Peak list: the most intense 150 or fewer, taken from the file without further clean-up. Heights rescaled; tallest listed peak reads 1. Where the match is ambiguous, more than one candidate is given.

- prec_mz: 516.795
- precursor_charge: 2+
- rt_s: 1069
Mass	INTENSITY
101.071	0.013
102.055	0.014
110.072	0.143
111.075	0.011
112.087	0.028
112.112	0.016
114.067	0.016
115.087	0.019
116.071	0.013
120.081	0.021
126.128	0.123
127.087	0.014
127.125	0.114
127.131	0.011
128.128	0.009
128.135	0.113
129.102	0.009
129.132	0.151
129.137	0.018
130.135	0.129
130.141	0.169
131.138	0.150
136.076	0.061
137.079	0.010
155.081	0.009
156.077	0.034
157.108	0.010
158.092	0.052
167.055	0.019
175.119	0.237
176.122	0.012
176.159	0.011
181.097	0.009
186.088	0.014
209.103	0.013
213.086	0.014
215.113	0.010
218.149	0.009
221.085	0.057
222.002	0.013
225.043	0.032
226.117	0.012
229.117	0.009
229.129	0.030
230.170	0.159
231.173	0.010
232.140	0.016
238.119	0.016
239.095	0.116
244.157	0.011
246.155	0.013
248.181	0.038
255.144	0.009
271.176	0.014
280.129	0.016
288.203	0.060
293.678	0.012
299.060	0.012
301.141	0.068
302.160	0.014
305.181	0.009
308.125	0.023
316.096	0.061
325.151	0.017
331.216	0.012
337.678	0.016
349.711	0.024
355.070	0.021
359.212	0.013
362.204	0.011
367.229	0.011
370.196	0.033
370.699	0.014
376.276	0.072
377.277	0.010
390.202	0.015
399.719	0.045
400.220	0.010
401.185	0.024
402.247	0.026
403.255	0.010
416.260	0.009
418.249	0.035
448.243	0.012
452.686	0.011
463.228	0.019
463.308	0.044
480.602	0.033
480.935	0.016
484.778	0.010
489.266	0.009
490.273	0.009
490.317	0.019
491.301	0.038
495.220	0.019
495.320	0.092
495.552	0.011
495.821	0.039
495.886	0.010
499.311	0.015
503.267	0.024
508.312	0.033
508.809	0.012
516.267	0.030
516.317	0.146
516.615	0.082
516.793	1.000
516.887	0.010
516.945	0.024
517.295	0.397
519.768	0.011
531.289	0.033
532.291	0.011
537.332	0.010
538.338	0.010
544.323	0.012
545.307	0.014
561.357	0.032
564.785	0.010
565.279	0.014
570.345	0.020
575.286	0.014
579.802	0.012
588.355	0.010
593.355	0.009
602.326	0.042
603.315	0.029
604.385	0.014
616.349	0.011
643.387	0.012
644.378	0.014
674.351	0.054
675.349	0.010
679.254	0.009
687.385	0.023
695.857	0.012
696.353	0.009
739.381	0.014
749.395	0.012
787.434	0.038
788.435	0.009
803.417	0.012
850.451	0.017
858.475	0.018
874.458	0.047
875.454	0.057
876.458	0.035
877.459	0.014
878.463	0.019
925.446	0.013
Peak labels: 175.119 = y1 +R; 246.155 = y2 +A; 544.323 = y5 +NAL; 643.387 = y6 +V; 390.202 = b1 +[+229.1629]-C[+57.0215]; 489.266 = b2 +V; 603.315 = b3 +N; 674.351 = b4 +A; 787.434 = b5 +L; 858.475 = b6 +A; 157.108 = y1-H2O; 158.092 = y1-NH3; 229.129 = y2-NH3; 362.204 = a1; 516.793 = p^2; 112.087 = Imm-R-NH3; 230.170 = intact tag; 126.128 = reporter; 127.125 = reporter; 127.131 = reporter; 128.128 = reporter; 128.135 = reporter; 129.132 = reporter; 129.137 = reporter; 130.135 = reporter; 130.141 = reporter; 131.138 = reporter; 176.122 = y1 iso1; 231.173 = intact tag iso1; 517.295 = p^2 iso1; 675.349 = b4 iso1; 788.435 = b5 iso1
Leading candidate: [+229.1629]-C[+57.0215]VNALAR, 0.98
Formula: C40[13C]4H78N13[15N]O12S | Matched intensity: 52% | Cleavages seen: 6 of 6 | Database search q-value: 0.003 | Protein's organism: Oceanidesulfovibrio marinus | Peptide ends: one end was not made by the enzyme

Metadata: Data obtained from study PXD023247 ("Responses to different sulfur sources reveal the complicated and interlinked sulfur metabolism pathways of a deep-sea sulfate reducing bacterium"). Source species: Oceanidesulfovibrio marinus. The sample: run type: fraction series; strain: CS1; material: cells. Protease used: trypsin. The instrument in this experiment was Q Exactive Plus; ions were fragmented by HCD.